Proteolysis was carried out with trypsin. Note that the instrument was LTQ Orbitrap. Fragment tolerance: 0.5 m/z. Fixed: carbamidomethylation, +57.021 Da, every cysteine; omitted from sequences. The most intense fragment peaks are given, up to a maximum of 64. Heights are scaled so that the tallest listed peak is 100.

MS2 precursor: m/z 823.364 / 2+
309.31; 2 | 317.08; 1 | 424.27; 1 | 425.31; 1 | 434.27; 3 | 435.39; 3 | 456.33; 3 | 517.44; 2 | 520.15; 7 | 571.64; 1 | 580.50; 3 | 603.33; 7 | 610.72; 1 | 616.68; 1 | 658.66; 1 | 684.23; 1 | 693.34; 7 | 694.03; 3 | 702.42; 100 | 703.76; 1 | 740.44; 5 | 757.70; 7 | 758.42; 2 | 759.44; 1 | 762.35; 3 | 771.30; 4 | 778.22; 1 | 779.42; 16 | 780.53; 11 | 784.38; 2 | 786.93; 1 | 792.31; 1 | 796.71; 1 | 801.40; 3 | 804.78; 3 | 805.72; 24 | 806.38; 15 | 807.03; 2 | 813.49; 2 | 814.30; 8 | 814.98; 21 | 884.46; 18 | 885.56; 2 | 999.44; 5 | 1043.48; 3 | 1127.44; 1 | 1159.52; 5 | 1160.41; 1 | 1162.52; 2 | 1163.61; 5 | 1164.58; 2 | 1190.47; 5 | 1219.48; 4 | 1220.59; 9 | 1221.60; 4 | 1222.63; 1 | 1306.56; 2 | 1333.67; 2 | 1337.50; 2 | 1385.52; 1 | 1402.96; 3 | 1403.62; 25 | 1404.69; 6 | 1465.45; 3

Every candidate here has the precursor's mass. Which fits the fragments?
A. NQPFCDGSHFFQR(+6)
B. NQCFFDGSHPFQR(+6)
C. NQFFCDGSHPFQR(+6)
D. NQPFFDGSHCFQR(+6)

Option A, NQPFCDGSHFFQR(+6). Matched ions (b and y): 16 for A, 7 for B, 7 for C and 12 for D.

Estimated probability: 0.99
Peak labels: y3 = 456.33 | y9 2+ = 580.50 | y4 = 603.33 | y11-H2O 2+ = 693.34 | y11 2+ = 702.42 | y5 = 740.44 | b6 = 762.35 | b7-H2O = 801.40 | precursor-H2O 2+ = 814.30 | y7 = 884.46 | y7 isotope = 885.56 | y8 = 999.44 | b9 = 1043.48 | y9 = 1159.52 | y9 isotope = 1160.41 | b10 = 1190.47 | y10 = 1306.56 | b11 = 1337.50 | y11 = 1403.62 | y11 isotope = 1404.69